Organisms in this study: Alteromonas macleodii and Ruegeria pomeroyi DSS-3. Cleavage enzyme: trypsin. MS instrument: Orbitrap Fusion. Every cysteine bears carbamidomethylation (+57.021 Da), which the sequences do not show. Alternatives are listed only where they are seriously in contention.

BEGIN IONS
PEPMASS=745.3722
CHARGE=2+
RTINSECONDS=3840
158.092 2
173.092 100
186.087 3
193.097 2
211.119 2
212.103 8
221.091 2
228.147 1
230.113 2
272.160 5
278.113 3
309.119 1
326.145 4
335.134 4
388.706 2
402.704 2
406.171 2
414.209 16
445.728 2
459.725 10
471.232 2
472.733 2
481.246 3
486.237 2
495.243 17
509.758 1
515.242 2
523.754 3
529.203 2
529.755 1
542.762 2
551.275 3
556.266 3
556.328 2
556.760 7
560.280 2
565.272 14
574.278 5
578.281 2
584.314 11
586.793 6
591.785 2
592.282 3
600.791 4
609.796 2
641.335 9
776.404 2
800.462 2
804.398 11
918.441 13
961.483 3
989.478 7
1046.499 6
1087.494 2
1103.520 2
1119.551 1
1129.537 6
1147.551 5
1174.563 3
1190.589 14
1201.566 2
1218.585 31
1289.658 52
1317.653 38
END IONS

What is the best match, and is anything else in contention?
ARADGIGYNAGTAVPG - 99%

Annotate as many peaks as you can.
158.092 [int NA-CO] | 173.092 [y2] | 186.087 [int NA] | 193.097 [int GY-CO] | 211.119 [b2-NH3] | 212.103 [int AGT-H2O] | 221.091 [int GY] | 228.147 [b2] | 230.113 [int AGT] | 272.160 [y3] | 278.113 [int YN] | 335.134 [int GYN] | 402.704 [b8++] | 406.171 [int GYNA] | 414.209 [b4] | 459.725 [b9++] | 471.232 [b5] | 486.237 [b10-H2O++] | 495.243 [b10++] | 515.242 [b11-NH3++] | 523.754 [b11++] | 565.272 [b12-H2O++] | 574.278 [b12++] | 584.314 [b6] | 600.791 [b13-H2O++] | 609.796 [b13++] | 641.335 [b7] | 776.404 [a8] | 804.398 [b8] | 918.441 [b9] | 961.483 [a10] | 989.478 [b10] | 1046.499 [b11] | 1119.551 [a12] | 1129.537 [b12-H2O] | 1147.551 [b12] | 1190.589 [a13] | 1201.566 [b13-NH3] | 1218.585 [b13] | 1289.658 [a14] | 1317.653 [b14]

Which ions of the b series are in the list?
b2, b4, b5, b6, b7, b8, b9, b10, b11, b12, b13 and b14.